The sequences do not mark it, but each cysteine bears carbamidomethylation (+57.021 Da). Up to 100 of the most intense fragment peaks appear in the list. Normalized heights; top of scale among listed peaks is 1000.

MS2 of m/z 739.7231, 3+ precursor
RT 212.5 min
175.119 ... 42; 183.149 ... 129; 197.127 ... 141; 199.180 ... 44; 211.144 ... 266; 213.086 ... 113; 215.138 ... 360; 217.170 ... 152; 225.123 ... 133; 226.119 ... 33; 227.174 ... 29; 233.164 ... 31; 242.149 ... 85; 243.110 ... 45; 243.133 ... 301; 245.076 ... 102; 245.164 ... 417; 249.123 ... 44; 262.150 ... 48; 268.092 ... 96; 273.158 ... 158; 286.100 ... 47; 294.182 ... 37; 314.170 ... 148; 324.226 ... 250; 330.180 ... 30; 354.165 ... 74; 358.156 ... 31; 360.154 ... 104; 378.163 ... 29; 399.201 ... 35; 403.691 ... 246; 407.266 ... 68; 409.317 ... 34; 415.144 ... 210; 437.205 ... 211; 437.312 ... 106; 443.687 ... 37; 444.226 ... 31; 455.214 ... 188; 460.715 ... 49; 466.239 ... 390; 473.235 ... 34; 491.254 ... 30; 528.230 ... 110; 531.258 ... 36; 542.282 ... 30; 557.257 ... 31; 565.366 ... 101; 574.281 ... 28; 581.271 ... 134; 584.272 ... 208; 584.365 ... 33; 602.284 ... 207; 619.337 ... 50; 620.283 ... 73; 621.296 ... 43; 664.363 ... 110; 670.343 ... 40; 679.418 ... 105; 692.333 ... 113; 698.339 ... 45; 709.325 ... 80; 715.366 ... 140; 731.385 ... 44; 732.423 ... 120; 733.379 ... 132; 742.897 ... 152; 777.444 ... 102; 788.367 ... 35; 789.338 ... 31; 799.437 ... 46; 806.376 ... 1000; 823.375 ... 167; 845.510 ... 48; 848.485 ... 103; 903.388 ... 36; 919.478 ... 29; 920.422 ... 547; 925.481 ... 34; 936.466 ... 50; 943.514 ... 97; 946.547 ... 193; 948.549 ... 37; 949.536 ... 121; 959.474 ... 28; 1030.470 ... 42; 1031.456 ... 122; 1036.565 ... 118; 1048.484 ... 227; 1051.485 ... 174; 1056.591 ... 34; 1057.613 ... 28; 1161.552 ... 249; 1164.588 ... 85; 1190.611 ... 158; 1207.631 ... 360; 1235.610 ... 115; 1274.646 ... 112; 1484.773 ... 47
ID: EIETFIPLLLQNPQDGFSR [99%]
Modifications: none
Formula: C101H157N25O31
Theoretical neutral mass: 2216.1477 Da
Precursor error: -0.1 ppm
Protein match: RNA helicase aquarius (AQR, O60306)
Location: 1069-1087
Species: Homo sapiens
Residues the ladder does not order: E1-I2, E3-F5, P7-L8, G16-F17
Fragment annotation:
y1: 175.119
int IP-CO: 183.149
int LL-CO: 199.180
int IP: 211.144
a2: 215.138
b2-H2O: 225.123
int PQ: 226.119
int LL: 227.174
int LQ: 242.149
int QN: 243.110
b2: 243.133
int TF: 249.123
y2: 262.150
int IPL: 324.226
b3-H2O: 354.165
int ETF-H2O: 360.154
int ETF: 378.163
y7++: 403.691
int IPLL: 437.312
b4-H2O: 455.214
y8++: 460.715
y4: 466.239
int PLLLQ: 565.366
y5: 581.271
b5-H2O: 602.284
b5: 620.283
y6: 709.325
b6-H2O: 715.366
b6: 733.379
y13++: 742.897
y7-H2O: 788.367
y7-NH3: 789.338
y14++: 799.437
y7: 806.376
y8-NH3: 903.388
y8: 920.422
b8: 943.514
y9-H2O: 1030.470
y9-NH3: 1031.456
y9: 1048.484
b9: 1056.591
y10: 1161.552
y11: 1274.646
y13: 1484.773
Further peaks fit a co-eluting peptide: LEALDIMADMLSR [z=2] - b3 314.170, b5 542.282, y5 621.296, y7 823.375, y8 936.466, y9 1051.485, y11 1235.610

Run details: Species: Homo sapiens. Frag. method: HCD.